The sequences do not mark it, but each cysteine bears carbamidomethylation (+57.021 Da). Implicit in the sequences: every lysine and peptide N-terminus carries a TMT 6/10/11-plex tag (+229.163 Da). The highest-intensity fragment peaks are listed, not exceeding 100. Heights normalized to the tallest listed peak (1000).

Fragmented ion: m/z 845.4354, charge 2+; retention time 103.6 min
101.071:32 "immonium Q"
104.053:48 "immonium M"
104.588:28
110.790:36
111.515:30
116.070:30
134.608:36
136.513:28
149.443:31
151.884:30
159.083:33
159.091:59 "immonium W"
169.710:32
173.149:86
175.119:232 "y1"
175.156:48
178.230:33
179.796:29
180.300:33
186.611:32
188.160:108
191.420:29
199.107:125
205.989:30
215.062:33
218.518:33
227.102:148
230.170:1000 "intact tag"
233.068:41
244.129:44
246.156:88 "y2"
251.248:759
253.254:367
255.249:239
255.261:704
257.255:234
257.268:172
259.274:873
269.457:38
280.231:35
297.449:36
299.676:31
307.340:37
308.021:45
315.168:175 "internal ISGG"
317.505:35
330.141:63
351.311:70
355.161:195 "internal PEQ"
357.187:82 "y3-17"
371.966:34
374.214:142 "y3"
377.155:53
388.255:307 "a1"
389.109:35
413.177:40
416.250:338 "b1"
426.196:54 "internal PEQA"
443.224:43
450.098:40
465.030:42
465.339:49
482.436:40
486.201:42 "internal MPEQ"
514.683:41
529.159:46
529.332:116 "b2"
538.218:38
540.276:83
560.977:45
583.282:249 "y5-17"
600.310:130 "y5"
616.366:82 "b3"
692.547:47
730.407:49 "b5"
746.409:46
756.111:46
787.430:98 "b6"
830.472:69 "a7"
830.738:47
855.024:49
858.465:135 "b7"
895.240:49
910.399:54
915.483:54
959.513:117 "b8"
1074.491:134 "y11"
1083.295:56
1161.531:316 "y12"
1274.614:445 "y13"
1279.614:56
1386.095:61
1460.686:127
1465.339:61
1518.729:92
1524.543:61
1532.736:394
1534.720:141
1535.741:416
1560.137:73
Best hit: WISGGGATMPEQAR, probability 0.99
Chemical formula: C70[13C]4H117N20[15N]O22S
Explained intensity: 39%
Bond coverage: 11 of 13
Source protein: Matrix metalloproteinase-14 (Membrane-inserted) (MGAL_10B064187, A0A8B6GWE8)
Measured neutral mass: 1688.856 Da

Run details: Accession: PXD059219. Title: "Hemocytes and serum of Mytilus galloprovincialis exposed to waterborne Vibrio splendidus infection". The biological source of the sample is Mytilus galloprovincialis. Sample details: run type: fraction series; material: hemocytes; tmt mix: 5 control and 5 Vibrio splendidus infected pools; fraction: high pH fraction 6. The proteins were cleaved with trypsin. Source instrument: LTQ Orbitrap Elite.